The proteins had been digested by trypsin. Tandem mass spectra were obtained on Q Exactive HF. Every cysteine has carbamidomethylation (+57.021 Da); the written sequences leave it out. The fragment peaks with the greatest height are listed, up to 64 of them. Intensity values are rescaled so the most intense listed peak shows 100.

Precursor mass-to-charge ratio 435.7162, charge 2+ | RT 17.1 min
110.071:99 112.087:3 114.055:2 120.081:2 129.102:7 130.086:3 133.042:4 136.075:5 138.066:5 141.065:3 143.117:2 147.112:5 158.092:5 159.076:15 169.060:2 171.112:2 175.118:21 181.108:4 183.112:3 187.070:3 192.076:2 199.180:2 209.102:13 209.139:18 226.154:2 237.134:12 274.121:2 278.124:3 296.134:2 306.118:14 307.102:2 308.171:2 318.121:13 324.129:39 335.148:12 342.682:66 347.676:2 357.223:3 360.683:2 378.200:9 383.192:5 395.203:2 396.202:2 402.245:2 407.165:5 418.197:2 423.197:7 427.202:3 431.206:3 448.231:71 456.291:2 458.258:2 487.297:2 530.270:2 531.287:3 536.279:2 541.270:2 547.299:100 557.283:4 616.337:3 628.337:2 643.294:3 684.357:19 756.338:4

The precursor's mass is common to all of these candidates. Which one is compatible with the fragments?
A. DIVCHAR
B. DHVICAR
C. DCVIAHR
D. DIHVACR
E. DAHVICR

DAHVICR, choice E. Matched b and y ions stand at 2 for A, 2 for B, 2 for C, 4 for D and 11 for E.

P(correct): 99%
Peaks accounted for: 175.118 -> y1 | 335.148 -> y2 | 448.231 -> y3 | 547.299 -> y4 | 684.357 -> y5 | 342.682 -> y5^2 | 378.200 -> y6^2 | 187.070 -> b2 | 324.129 -> b3 | 423.197 -> b4 | 536.279 -> b5 | 158.092 -> y1-17 | 318.121 -> y2-17 | 431.206 -> y3-17 | 530.270 -> y4-17 | 169.060 -> b2-18 | 306.118 -> b3-18 | 159.076 -> a2 | 296.134 -> a3 | 395.203 -> a4 | 427.202 -> parent-17^2 | 181.108 -> int. AH-28 | 209.102 -> int. AH | 209.139 -> int. HV-28 | 237.134 -> int. HV | 274.121 -> int. IC | 308.171 -> int. AHV | 110.071 -> imm. H | 112.087 -> imm. R-17 | 133.042 -> imm. C(cam)